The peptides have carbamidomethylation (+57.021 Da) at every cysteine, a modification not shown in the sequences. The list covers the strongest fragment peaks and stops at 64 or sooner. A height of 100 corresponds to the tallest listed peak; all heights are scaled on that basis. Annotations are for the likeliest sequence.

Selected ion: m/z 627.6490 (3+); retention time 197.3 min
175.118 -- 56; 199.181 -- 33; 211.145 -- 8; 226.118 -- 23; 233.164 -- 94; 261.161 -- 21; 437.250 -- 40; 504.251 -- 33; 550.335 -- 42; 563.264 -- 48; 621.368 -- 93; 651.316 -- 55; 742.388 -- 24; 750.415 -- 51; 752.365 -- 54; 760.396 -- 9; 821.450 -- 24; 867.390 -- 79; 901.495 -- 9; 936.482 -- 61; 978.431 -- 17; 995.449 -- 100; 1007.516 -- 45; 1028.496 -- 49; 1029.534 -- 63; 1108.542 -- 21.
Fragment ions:
175.118  y(1)
504.251  y(4)
651.316  y(5)
752.365  y(6)
867.390  y(7)
995.449  y(8)
1108.542  y(9)
261.161  b(2)
563.264  b(5)
978.431  y(8)-NH3
233.164  a(2)
211.145  int(PL)
Candidates:
1. FIMGNPLIQDTFNTNR, 0.50
2. FIMGNPLLQDTFNTNR, 0.50
Precursor neutral mass: 1879.925 Da
Probably mixed in: ENKFGIAIADAEAIYVR, charge 3, m/z 627.34; its peaks: y(3) 437.250, y(4) 550.335, y(5) 621.368, y(6) 750.415, b(7) 760.396, y(7) 821.450, y(9) 1007.516

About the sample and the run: Species sampled: Pseudomonas putida KT2440. Sample details: strain: PaW85 (KT2440 isogenic); material: whole cells; genotype: rluA deletion; medium: M9 glucose + casamino acids; time: mid-log phase. Protein cleavage by trypsin. The instrument in this experiment was LTQ Orbitrap XL.